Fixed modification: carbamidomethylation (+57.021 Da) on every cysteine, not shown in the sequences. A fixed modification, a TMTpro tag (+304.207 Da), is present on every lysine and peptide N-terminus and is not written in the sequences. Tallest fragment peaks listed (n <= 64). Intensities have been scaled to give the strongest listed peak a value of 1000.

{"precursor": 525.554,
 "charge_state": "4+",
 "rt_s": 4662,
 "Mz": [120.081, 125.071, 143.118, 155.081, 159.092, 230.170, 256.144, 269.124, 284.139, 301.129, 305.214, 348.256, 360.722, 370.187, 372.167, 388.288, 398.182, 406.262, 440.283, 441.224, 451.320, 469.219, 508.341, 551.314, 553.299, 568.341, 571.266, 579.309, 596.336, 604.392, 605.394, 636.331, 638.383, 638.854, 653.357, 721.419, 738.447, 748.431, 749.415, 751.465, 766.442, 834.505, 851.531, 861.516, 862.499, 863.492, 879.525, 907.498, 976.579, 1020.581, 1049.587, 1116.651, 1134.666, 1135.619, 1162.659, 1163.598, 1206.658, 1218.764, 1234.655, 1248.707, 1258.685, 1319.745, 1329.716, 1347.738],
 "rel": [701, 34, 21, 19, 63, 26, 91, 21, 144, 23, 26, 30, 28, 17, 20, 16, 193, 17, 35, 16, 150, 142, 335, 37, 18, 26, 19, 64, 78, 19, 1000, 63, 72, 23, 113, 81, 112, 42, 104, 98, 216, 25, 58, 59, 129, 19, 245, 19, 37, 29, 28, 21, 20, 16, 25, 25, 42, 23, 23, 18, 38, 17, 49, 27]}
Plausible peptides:
* QYGIIPWNAFPGK (99%)
Explained intensity: 83%; Cleavages seen: 10 of 12; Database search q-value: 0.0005; Protein's organism: Rattus norvegicus; Order not shown by the fragments: Q1-Y2, N8-A9
Marked peaks: F immonium at 120.081; int PG at 155.081; W immonium at 159.092; int PW-CO at 256.144; int PW at 284.139; int WN at 301.129; intact tag at 305.214; int WNA at 372.167; int PWN at 398.182; y1 at 451.320; int PWNA at 469.219; y2 at 508.341; a2 at 568.341; b2-NH3 at 579.309; b2 at 596.336; y3 at 605.394; b3-NH3 at 636.331; b3 at 653.357; a4 at 738.447; b4-H2O at 748.431; b4-NH3 at 749.415; b4 at 766.442; a5 at 851.531; b5-H2O at 861.516; b5-NH3 at 862.499; b5 at 879.525; b6 at 976.579; a7 at 1134.666; b7 at 1162.659; b8-H2O at 1258.685; a9 at 1319.745; b9-H2O at 1329.716; b9 at 1347.738

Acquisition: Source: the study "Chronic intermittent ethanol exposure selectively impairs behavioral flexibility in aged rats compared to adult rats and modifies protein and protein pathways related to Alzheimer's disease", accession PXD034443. This sample is of Rattus norvegicus origin. Experimental condition: material: hippocampus; time: aged (70 weeks old at start); tmt mix: ethanol gavage and water gavage rats; fraction: 24. Protease: trypsin. Data acquired on Q Exactive HF.